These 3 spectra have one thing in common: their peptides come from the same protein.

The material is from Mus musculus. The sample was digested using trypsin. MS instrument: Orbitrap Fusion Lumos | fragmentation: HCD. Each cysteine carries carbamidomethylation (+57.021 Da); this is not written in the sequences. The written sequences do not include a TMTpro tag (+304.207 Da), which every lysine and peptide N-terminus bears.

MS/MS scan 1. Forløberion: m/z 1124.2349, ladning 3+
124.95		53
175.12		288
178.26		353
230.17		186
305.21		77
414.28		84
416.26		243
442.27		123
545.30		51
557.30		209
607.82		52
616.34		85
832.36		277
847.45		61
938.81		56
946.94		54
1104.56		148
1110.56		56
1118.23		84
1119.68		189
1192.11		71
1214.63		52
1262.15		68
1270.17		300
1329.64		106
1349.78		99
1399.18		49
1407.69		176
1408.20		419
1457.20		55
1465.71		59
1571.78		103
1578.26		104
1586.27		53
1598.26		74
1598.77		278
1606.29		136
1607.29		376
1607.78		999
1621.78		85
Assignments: 1408.20 [y20^2+i] | 1270.17 [y18^2] | 175.12 [y1] | 1598.77 [b21^2] | 832.36 [b4] | 416.26 [y3] | 557.30 [b2] | 1119.68 [y7] | 1407.69 [y20^2] | 442.27 [b1] | 1349.78 [y9] | 616.34 [y5] | 414.28 [a1] | 1118.23 [precursor-H2O^3] | 305.21 [intact tag] | 946.94 [b12^2] | 1214.63 [b7] | 607.82 [b7^2] | 545.30 [y4] | 1399.18 [y20-NH3^2]
Potential peptides:
#1 HDCDLLREQYEEETEAKAELQR	0.99

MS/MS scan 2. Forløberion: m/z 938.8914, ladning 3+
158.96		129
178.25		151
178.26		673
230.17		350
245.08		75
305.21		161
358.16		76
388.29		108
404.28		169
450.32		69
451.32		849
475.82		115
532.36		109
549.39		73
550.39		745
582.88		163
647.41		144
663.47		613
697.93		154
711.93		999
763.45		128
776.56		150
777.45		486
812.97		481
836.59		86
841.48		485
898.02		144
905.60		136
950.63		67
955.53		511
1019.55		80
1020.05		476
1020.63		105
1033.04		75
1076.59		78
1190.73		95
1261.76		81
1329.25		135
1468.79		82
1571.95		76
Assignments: 711.93 [b7^2] | 451.32 [y1] | 550.39 [y2] | 663.47 [y3] | 955.53 [b12^2] | 777.45 [b8^2] | 841.48 [b10^2] | 812.97 [b9^2] | 1020.05 [b13^2] | 404.28 [b1] | 582.88 [b5^2] | 305.21 [intact tag] | 776.56 [y4] | 898.02 [b11^2] | 647.41 [b6^2] | 905.60 [y5] | 475.82 [b3^2] | 532.36 [b4^2] | 1020.63 [y6] | 1190.73 [y8] | 836.59 [b2] | 1261.76 [y9] | 1076.59 [b14^2] | 358.16 [internal LDE] | 245.08 [internal DE] | 950.63 [b3]
Potential peptides:
#1 VKNLTEEMAGLDEIIVK	0.99

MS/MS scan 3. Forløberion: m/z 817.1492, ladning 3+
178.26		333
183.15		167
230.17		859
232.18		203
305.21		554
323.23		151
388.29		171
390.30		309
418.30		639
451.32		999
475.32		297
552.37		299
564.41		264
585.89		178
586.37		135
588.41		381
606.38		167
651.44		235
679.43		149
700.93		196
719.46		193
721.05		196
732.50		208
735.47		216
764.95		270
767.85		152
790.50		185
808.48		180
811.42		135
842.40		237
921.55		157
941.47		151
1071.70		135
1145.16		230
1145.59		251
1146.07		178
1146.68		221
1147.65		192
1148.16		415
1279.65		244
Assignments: 451.32 [y1] | 305.21 [intact tag] | 764.95 [b8^2] | 564.41 [y2] | 700.93 [b7^2] | 808.48 [y4] | 921.55 [y5] | 679.43 [y3] | 586.37 [b5^2]
Potential peptides:
#1 GKLTYTQQLEDLK	0.90

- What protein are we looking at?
  Myosin-7 (Myh7, Q91Z83).